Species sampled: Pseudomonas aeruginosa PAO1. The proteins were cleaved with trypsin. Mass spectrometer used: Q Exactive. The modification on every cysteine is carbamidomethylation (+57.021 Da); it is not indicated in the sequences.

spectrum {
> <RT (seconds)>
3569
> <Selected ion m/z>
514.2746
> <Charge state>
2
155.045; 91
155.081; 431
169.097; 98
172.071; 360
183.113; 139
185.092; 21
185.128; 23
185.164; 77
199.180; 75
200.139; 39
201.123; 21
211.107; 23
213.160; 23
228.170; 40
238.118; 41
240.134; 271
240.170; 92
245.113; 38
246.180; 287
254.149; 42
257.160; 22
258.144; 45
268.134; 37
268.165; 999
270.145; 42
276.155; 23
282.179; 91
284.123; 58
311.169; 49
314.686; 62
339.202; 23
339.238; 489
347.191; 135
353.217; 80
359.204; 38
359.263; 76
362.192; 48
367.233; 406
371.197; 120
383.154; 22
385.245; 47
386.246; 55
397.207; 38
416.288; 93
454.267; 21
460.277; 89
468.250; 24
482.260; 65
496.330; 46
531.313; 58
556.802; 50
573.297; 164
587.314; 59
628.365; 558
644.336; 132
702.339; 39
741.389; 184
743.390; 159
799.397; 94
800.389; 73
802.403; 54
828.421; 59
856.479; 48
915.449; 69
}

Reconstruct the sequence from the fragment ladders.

A neutral mass of 1026.535 Da follows from the precursor at m/z 514.2746 with charge 2+.

y ladder from the C-terminus, baseline water + proton = 19.018:
y2 276.155: +257.137 = maybe E + K, or R + T; order not shown
y3 347.191: +71.036 = A
y4 460.277: +113.086 = L/I
y5 531.313: +71.036 = A
y6 628.365: +97.052 = P
y7 743.390: +115.025 = D
y8 856.479: +113.089 = L/I
From the last y ion to the whole peptide (MH+): 171.06 = maybe G + N; order not shown

Combined: {171.06}LDPALA{257.137}. These steps give only the mass of each gap. Leu and Ile weigh the same, so both are written L.

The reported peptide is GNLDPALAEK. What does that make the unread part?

The gap of 171.06 is GN, calculated 171.064.
The gap of 257.137 is EK, calculated 257.138.
The whole peptide comes to 1026.535 Da, against 1026.535 measured.

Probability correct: 0.99
What each peak is: 276.16 -> y_2 | 347.19 -> y_3 | 460.28 -> y_4 | 531.31 -> y_5 | 628.37 -> y_6 | 314.69 -> y_6^2+ | 743.39 -> y_7 | 856.48 -> y_8 | 172.07 -> b_2 | 258.14 -> y_2-H2O | 155.05 -> b_2-NH3 | 383.15 -> b_4-NH3 | 257.16 -> a_3 | 282.18 -> internal PAL | 284.12 -> internal DPA | 353.22 -> internal PALA | 397.21 -> internal LDPA | 482.26 -> internal PALAE